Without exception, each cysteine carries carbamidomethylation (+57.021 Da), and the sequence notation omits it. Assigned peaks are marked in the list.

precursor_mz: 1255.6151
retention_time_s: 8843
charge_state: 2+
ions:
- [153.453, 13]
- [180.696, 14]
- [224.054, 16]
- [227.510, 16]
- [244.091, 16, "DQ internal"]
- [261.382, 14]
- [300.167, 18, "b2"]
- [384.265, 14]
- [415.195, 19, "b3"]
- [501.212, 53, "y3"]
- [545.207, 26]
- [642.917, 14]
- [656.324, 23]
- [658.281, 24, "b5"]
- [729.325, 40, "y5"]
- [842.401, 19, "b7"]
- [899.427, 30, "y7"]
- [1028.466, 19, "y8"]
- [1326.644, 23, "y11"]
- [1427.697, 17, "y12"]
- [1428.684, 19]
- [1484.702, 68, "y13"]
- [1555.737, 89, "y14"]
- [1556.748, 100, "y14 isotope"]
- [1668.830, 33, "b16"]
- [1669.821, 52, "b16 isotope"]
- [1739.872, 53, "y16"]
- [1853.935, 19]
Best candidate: LWDQDIAIAGTGQIEGLLDYM(+31.99)R
Estimated confidence: 85%
Competing matches: something else, 15%
Mods: dioxidation on M21 | Molecular formula: C110H172N28O37S | Error: -0.1 ppm | Share of listed intensity explained: 78% | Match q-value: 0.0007 | Organism: Saccharomyces cerevisiae

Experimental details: Biological source: Saccharomyces cerevisiae. Sample conditions: material: mitochondria. Cleaved with trypsin. Data were collected on Orbitrap Exploris 480.